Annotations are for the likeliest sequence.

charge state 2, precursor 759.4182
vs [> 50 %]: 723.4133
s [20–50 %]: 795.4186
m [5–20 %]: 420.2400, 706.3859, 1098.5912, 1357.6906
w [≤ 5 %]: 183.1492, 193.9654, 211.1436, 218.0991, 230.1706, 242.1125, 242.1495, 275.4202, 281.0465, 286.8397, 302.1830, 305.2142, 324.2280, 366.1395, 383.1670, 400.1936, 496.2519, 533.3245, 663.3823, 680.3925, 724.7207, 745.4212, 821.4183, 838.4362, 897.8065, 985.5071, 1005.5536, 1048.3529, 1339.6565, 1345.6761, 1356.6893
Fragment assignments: 183.1492 int PI-CO | 211.1436 int PI | 242.1495 int IQ | 305.2142 whole tag | 324.2280 int PII | 383.1670 y3-NH3+ | 400.1936 y3+ | 420.2400 b1+ | 496.2519 y4-NH3+ | 533.3245 b2+ | 680.3925 b3+ | 706.3859 y6-NH3+ | 723.4133 y6+ | 795.4186 b4+ | 821.4183 y7-NH3+ | 838.4362 y7+ | 985.5071 y8+ | 1005.5536 b6+ | 1098.5912 y9+
Match: (tmtpro)-DLFDPIIQD(-h2o)R (0.80)

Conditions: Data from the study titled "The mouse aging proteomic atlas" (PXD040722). Organism: Mus musculus. Sample details: strain: C57BL/6J; genotype: wild type; mixed in run: ages 6, 15, 24 and 30 months. Digestion of the proteins employed trypsin. Mass spectrometer: Orbitrap Fusion Lumos.